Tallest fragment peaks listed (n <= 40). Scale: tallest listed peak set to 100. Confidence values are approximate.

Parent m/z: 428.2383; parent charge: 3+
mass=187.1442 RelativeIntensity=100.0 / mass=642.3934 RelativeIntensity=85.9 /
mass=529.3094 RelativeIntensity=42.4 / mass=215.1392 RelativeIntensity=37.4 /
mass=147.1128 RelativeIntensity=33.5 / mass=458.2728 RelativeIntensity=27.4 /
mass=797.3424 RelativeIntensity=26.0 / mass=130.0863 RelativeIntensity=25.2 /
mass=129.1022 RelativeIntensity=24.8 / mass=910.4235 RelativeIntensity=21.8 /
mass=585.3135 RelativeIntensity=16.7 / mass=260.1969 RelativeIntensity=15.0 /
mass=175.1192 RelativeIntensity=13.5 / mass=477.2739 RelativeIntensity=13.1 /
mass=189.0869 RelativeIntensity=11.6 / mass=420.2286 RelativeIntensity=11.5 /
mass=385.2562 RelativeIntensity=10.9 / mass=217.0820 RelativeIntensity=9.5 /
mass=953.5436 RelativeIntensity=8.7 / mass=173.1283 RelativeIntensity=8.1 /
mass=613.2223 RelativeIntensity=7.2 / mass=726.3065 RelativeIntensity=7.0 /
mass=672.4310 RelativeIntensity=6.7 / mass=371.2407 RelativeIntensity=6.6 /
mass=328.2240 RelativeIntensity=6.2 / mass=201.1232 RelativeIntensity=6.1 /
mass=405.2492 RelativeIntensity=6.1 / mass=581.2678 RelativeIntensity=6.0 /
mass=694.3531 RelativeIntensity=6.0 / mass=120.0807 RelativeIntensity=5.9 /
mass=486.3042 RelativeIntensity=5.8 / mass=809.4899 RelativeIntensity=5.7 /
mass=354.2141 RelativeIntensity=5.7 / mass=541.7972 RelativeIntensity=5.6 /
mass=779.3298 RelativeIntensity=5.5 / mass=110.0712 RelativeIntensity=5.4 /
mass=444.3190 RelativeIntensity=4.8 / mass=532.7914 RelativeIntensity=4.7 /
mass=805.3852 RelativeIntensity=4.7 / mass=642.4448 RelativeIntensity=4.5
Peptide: ISEGSHDIALIK
Estimated probability: 0.99
Mods: none; Formula: C56H95N15O19; Order not fixed by the main ion series: G4-S5
Peak annotations: 147.1128 y1, 260.1969 y2, 187.1442 y3^2, 444.3190 y4, 672.4310 y6, 809.4899 y7, 405.2492 y7^2, 953.5436 y9, 477.2739 y9^2, 541.7972 y10^2, 585.3135 y11^2, 201.1232 b2, 726.3065 b7, 910.4235 b9, 129.1022 y1-18, 130.0863 y1-17, 532.7914 y10-18^2, 173.1283 a2, 189.0869 internal SE-28, 217.0820 internal SE, 110.0712 immonium H

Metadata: Digest: trypsin. MS instrument: Q Exactive.